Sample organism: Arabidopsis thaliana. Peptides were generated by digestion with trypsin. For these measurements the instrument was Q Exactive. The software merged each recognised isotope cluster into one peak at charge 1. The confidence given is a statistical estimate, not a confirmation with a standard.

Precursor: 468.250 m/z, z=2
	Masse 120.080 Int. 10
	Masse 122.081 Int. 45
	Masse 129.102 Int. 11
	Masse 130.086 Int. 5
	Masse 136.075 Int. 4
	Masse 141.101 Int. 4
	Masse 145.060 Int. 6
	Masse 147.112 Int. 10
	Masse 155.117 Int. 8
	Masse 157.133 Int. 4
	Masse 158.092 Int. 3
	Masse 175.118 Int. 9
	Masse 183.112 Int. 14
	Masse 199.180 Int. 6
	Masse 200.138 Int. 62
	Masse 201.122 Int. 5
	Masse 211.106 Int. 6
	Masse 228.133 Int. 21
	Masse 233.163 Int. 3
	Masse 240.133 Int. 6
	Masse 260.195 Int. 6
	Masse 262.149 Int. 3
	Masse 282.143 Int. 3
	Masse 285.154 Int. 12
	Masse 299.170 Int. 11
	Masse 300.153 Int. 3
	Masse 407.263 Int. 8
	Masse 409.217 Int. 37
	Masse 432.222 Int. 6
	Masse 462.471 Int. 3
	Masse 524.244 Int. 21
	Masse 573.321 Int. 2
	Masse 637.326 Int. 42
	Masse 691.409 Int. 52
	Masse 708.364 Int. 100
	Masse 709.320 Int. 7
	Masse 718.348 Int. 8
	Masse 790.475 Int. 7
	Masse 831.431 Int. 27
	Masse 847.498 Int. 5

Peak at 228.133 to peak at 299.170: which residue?
It works out to 71.037, which fits alanine (A) (residue mass 71.037).

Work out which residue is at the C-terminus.
The residue is arginine (R).

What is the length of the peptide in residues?
Residue count: 8.

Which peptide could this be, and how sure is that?
NLALDFSR (confident, 99%)

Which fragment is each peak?
708.36 (y6), 200.14 (a2), 637.33 (y5), 409.22 (y3), 524.24 (y4), 228.13 (b2), 299.17 (b3), 120.08 (Imm-F), 175.12 (y1), 211.11 (b2-17), 158.09 (y1-17), 282.14 (b3-17), 300.15 (internal-ALD), 262.15 (y2)